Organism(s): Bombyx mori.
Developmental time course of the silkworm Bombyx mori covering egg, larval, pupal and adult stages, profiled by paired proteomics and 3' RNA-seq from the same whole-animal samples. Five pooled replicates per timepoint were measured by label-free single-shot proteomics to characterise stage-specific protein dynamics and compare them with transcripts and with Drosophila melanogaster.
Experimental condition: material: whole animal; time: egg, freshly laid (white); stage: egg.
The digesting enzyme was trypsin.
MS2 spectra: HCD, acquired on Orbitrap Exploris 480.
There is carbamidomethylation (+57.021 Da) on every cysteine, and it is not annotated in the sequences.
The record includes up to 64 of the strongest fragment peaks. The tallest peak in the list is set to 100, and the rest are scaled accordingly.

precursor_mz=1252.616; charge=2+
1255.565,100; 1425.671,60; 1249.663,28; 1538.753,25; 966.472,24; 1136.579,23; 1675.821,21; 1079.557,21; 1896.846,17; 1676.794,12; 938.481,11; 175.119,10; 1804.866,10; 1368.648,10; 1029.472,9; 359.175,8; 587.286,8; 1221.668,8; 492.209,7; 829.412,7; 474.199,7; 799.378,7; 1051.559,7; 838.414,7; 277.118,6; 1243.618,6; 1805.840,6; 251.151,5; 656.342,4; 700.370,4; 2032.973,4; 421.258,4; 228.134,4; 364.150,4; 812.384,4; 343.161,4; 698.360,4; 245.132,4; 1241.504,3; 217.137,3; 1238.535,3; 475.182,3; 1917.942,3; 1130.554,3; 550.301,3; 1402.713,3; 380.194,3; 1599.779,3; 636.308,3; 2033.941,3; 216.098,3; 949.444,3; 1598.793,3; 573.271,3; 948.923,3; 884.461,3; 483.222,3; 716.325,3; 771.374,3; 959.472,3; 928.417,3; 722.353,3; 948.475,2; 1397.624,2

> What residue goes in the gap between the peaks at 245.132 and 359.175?
Gap: 114.043 | Match: asparagine (N) | Residue mass: 114.043

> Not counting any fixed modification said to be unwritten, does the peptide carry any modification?
No reportable modification.

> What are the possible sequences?
LMNLDLEHLGIPETEYSCTIR
Confidence: near certain

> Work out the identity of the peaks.
y1 at 175.12, y5 at 636.31, y6 at 799.38, y7 at 928.42, y8 at 1029.47, y10 at 1255.57, y11 at 1368.65, y12 at 1425.67, y13 at 1538.75, y14 at 1675.82, y14^2 at 838.41, y15 at 1804.87, y16 at 1917.94, y16^2 at 959.47, y17 at 2032.97, y19^2 at 1130.55, b2 at 245.13, b3 at 359.18, b5 at 587.29, b6 at 700.37, b7 at 829.41, b8 at 966.47, b9 at 1079.56, b10 at 1136.58, b11 at 1249.66, y10-NH3 at 1238.54, b7-NH3 at 812.38, b8-NH3 at 949.44, a2 at 217.14, a8 at 938.48, a9 at 1051.56, a11 at 1221.67, prec-H2O^2 at 1243.62, internal NL at 228.13, internal HL at 251.15, internal NLD at 343.16, internal LEH at 380.19, internal HLGI at 421.26, internal MNLD at 474.20